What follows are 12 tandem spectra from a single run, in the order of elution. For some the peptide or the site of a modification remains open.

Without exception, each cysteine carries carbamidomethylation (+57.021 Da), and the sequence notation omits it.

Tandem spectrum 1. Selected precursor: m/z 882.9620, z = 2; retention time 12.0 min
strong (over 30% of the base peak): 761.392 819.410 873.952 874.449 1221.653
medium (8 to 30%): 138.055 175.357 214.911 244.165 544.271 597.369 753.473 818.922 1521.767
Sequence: KDNSVHW(ox)ERPQKPK [0.35]
Ion assignments: 244.165 y2+, 597.369 y5+, 753.473 y6+, 1221.653 y9+, 818.922 y13++, 544.271 b5+, 1521.767 b12+, 761.392 b12++, 873.952 precursor-H2O++, 874.449 precursor-NH3++

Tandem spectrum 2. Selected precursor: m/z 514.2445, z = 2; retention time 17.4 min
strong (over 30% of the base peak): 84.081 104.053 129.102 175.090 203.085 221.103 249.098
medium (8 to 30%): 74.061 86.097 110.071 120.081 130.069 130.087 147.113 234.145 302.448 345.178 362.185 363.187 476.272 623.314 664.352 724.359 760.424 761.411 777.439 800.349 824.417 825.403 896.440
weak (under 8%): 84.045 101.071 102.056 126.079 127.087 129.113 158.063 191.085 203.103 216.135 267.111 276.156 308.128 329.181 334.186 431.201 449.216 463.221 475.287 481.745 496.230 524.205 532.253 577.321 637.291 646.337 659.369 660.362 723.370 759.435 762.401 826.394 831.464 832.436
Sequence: MATTM(ox)IQ(deam)SK [0.99]
Backbone bonds with an ion: 7 of 8 | Protein's organism: Homo sapiens | Residues the ladder does not order: T4-M5
Ion assignments: 147.113 y1+, 234.145 y2+, 363.187 y3+, 476.272 y4+, 724.359 y6+, 825.403 y7+, 896.440 y8+, 203.085 b2+, 129.102 y1-H2O+, 130.087 y1-NH3+, 216.135 y2-H2O+, 345.178 y3-H2O+, 832.436 y8-CH4SO+, 175.090 a2+, 203.103 TT internal, 463.221 TTM(ox)I internal, 74.061 imm(T), 84.081 imm(K-NH3), 86.097 imm(L/I), 104.053 imm(M)

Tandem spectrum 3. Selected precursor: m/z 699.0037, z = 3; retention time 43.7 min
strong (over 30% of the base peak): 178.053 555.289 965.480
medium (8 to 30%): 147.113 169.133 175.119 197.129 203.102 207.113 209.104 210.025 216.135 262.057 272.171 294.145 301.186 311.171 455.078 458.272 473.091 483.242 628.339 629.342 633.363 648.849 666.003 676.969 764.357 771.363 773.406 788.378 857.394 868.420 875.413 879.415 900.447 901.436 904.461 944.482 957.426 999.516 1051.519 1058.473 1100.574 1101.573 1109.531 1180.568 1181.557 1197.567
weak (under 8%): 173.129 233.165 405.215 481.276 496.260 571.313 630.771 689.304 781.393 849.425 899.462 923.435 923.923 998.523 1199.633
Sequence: NPVGLIGAEN(deam)ATGETDPSHSK [0.80] / NPVGLIGAENATGETDPSHSK selected as M+1 [0.10]
Protein's organism: Homo sapiens
Ion assignments for the first candidate: 147.113 y1+, 555.289 y5+, 771.363 y7+, 957.426 y9+, 1058.473 y10+, 311.171 b3+, 481.276 b5+, 216.135 y2-H2O+, 294.145 b3-NH3+

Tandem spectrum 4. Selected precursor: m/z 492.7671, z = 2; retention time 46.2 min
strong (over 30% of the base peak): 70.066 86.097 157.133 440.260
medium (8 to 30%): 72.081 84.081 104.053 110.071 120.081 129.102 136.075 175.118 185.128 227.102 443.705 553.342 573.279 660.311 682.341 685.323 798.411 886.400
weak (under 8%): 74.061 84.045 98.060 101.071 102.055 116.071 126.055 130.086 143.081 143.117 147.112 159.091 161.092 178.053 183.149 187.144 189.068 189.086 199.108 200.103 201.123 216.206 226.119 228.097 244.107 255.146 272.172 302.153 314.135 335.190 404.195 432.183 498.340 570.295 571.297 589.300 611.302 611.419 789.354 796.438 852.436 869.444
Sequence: STGWIPAPR [0.95]
Backbone bonds with an ion: 5 of 8 | Protein's organism: Homo sapiens | Residues the ladder does not order: S1-T2, G3-W4, P6-A7
Ion assignments: 175.118 y1+, 272.172 y2+, 440.260 y4+, 553.342 y5+, 796.438 y7+, 189.086 b2+, 432.183 b4+, 255.146 y2-NH3+, 228.097 b3-H2O+, 161.092 a2+, 244.107 GW internal, 70.066 imm(P), 74.061 imm(T), 86.097 imm(L/I), 159.091 imm(W)

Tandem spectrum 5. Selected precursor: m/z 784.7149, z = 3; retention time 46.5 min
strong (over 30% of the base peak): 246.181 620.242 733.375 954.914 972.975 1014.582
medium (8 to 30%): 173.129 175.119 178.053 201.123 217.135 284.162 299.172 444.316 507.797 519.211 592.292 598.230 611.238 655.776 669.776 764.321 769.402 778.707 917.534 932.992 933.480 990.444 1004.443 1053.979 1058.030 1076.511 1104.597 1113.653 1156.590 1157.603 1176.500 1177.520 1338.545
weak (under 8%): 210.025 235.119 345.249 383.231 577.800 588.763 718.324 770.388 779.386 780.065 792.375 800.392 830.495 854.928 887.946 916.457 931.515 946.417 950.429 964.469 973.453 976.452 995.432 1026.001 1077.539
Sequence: VTTVASHTSDSDVPSGVTEVVVK plus a potassium ion in place of a proton (+37.956 Da), site not determined [0.90]
Protein's organism: Homo sapiens
Ion assignments: 246.181 y2+, 345.249 y3+, 173.129 y3++, 444.316 y4+, 830.495 y8+, 917.534 y9+, 1014.582 y10+, 507.797 y10++, 1113.653 y11+, 976.452 y19++, 1026.001 y20++, 1076.511 y21++, 201.123 b2+, 519.211 b10++, 620.242 b12++, 1338.545 b13+, 669.776 b13++, 954.914 b19++, 1004.443 b20++, 1053.979 b21++, 284.162 b3-H2O+, 383.231 b4-H2O+, 611.238 b12-H2O++, 995.432 b20-H2O++, 778.707 precursor-H2O+++

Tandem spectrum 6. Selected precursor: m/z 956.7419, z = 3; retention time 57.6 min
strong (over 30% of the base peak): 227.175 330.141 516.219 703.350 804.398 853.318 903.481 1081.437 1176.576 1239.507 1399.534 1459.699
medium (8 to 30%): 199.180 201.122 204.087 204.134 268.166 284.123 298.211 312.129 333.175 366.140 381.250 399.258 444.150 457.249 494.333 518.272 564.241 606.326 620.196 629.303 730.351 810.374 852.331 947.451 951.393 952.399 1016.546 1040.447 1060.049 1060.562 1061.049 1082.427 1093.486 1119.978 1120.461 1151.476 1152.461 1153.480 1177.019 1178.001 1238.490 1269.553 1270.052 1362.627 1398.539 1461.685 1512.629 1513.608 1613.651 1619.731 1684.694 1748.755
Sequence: NSQWICSN(deam)EECPGECLVTGQSHFK [0.75] / NSQWICSNEECPGECLVTGQSHFK selected as M+1 [0.20]
Protein's organism: Homo sapiens
Ion assignments for the first candidate: 518.272 y4+, 703.350 y6+, 804.398 y7+, 903.481 y8+, 1016.546 y9+, 1176.576 y10+, 1362.627 y12+, 1459.699 y13+, 730.351 y13++, 1619.731 y14+, 810.374 y14++, 1748.755 y15+, 1040.447 y18++, 1120.461 y19++, 1177.019 y20++, 1270.052 y21++, 330.141 b3+, 516.219 b4+, 629.303 b5+, 312.129 b3-H2O+, 201.122 VT internal, 284.123 PGE internal

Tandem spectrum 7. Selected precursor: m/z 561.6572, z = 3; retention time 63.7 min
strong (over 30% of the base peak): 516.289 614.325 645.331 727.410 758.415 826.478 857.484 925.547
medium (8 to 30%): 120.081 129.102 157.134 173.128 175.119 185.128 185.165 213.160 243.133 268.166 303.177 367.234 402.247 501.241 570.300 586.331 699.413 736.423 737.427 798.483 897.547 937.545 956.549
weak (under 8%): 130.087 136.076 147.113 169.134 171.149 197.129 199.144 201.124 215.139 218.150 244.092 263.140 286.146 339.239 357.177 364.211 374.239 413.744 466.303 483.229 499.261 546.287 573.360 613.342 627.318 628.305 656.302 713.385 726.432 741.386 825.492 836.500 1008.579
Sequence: NRQ(deam)TIIVVLENVQR [0.50] / N(deam)RQTIIVVLENVQR [0.50]
Protein's organism: Homo sapiens
Ion assignments for the first candidate: 175.119 y1+, 303.177 y2+, 402.247 y3+, 516.289 y4+, 645.331 y5+, 758.415 y6+, 857.484 y7+, 956.549 y8+, 501.241 b4+, 614.325 b5+, 727.410 b6+, 364.211 b6++, 826.478 b7+, 413.744 b7++, 925.547 b8+, 499.261 y4-NH3+, 627.318 y5-H2O+, 628.305 y5-NH3+, 741.386 y6-NH3+, 483.229 b4-H2O+, 586.331 a5+, 699.413 a6+, 798.483 a7+, 897.547 a8+, 171.149 VV-CO internal, 185.165 IV-CO internal, 197.129 TI-H2O internal, 199.144 VV internal, 213.160 IV internal, 215.139 TI internal, 243.133 LE internal, 244.092 EN internal, 357.177 LEN internal

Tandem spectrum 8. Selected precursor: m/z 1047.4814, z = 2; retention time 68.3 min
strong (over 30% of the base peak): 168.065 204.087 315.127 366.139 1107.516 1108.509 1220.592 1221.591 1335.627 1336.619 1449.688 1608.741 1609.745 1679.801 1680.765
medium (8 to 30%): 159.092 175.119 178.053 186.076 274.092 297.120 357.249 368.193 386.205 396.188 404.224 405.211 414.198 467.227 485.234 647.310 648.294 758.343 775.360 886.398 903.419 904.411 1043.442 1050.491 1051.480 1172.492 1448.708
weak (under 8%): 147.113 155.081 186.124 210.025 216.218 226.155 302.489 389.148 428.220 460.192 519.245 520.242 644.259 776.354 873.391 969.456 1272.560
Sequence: EANVACLDLGFQQ(deam)GADTQR [0.50] / EANVACLDLGFQQGADTQ(deam)R [0.25] / EANVACLDLGFQ(deam)QGADTQR [0.20]
Protein's organism: Homo sapiens
Ion assignments for the first candidate: 175.119 y1+, 404.224 y3+, 519.245 y4+, 647.310 y6+, 776.354 y7+, 904.411 y8+, 1051.480 y9+, 1108.509 y10+, 1221.591 y11+, 1336.619 y12+, 1449.688 y13+, 1609.745 y14+, 1680.765 y15+, 315.127 b3+, 414.198 b4+, 485.234 b5+, 758.343 b7+, 873.391 b8+, 886.398 y8-H2O+, 297.120 b3-H2O+, 396.188 b4-H2O+, 467.227 b5-H2O+, 386.205 a4+, 389.148 CLD internal

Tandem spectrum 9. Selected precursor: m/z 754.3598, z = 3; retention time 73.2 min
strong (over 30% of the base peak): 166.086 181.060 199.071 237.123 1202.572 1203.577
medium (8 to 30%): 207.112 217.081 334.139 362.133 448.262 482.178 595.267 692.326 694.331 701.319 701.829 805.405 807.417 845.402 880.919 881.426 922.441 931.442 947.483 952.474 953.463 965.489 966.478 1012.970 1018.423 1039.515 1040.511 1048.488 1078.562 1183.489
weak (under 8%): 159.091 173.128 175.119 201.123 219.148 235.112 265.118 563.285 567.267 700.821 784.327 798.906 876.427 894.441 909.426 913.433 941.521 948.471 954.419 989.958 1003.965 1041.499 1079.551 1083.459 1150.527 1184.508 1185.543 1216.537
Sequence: CSPHLVLSALTSDNHGATYAF [0.99]
Backbone bonds with an ion: 12 of 20 | Protein's organism: Homo sapiens | Residues the ladder does not order: C1-H4, T11-G16
Ion assignments: 166.086 y1+, 237.123 y2+, 1183.489 y11+, 482.178 b4+, 595.267 b5+, 694.331 b6+, 807.417 b7+, 894.441 b8+, 965.489 b9+, 1078.562 b10+, 845.402 b16++, 880.919 b17++, 931.442 b18++, 1012.970 b19++, 1048.488 b20++, 881.426 y17-H2O++, 876.427 b8-H2O+, 947.483 b9-H2O+, 922.441 b18-H2O++, 1003.965 b19-H2O++, 567.267 a5+

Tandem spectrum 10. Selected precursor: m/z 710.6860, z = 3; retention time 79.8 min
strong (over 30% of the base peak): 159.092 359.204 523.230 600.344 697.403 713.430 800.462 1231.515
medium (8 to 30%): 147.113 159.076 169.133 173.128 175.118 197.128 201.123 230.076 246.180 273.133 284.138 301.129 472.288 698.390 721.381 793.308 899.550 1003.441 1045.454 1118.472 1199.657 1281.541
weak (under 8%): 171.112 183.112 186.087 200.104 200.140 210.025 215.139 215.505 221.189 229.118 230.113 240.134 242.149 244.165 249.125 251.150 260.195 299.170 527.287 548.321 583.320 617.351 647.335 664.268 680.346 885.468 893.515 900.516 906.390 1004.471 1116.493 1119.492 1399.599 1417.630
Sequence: DAPDHQELN(-nh3)LDVSLQLPSR [0.70]
Ion assignments: 175.118 y1+, 359.204 y3+, 472.288 y4+, 600.344 y5+, 713.430 y6+, 800.462 y7+, 664.268 b6+, 793.308 b7+, 906.390 b8+, 1116.493 b10+, 1231.515 b11+, 1417.630 b13+, 583.320 y5-NH3+, 1399.599 b13-H2O+, 159.076 a2+, 173.128 SL-CO internal, 183.112 SL-H2O internal, 201.123 SL internal, 229.118 LD internal, 242.149 LQ internal

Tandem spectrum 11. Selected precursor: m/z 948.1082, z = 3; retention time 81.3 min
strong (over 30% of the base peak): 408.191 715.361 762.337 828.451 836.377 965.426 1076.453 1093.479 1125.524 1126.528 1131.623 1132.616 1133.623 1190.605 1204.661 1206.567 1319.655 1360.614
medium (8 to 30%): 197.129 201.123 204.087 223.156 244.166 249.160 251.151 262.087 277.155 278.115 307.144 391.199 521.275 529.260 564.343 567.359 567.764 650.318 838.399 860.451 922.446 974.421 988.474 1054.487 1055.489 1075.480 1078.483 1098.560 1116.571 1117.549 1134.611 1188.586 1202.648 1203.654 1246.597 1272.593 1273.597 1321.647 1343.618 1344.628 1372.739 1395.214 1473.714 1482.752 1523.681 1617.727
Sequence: DGEKVSVLCQ(deam)ENYLIQEGEEITCK [0.60] / DGEKVSVLCQEN(deam)YLIQEGEEITCK [0.35]
Protein's organism: Homo sapiens
Ion assignments for the first candidate: 307.144 y2+, 408.191 y3+, 521.275 y4+, 650.318 y5+, 836.377 y7+, 965.426 y8+, 1093.479 y9+, 1206.567 y10+, 1319.655 y11+, 529.260 b5+, 715.361 b7+, 828.451 b8+, 988.474 b9+, 1360.614 b12+, 1523.681 b13+, 762.337 b13++, 1075.480 y9-H2O+, 1076.453 y9-NH3+, 1055.489 y17-H2O++, 249.160 YL-CO internal, 262.087 TC internal, 277.155 YL internal, 278.115 NY internal, 391.199 NYL internal

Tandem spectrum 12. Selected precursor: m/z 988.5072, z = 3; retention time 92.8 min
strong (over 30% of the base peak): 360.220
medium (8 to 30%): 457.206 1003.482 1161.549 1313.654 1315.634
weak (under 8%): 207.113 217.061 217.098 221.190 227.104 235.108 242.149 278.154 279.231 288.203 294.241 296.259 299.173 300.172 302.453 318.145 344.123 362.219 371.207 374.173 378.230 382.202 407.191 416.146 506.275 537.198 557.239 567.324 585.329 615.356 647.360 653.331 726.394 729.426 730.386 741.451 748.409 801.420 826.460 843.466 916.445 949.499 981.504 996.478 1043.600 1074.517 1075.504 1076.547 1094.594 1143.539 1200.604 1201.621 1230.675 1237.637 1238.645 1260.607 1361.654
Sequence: LWAYLTIQQ(deam)LLEQTVSASDADQQALR selected as M+1 [0.30] / LWAYLTIQ(deam)QLLEQTVSASDADQQALR selected as M+1 [0.30] / LWAYLTIQ(deam)Q(deam)LLEQTVSASDADQQALR [0.10] / LWAYLTIQQ(deam)LLEQ(deam)TVSASDADQQALR [0.10]
Ion assignments for the first candidate: 288.203 y2+, 615.356 y5+, 730.386 y6+, 801.420 y7+, 916.445 y8+, 1003.482 y9+, 1074.517 y10+, 1161.549 y11+, 1260.607 y12+, 1361.654 y13+, 300.172 b2+, 371.207 b3+, 647.360 b5+, 748.409 b6+, 1143.539 y11-H2O+, 843.466 b7-H2O+

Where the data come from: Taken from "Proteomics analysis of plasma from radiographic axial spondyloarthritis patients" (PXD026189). This one is from Homo sapiens. The sample: material: depleted plasma; treatment: adalimumab; clinical group: axial spondyloarthritis, non-responder. Protease used: trypsin. MS/MS acquired on Q Exactive HF.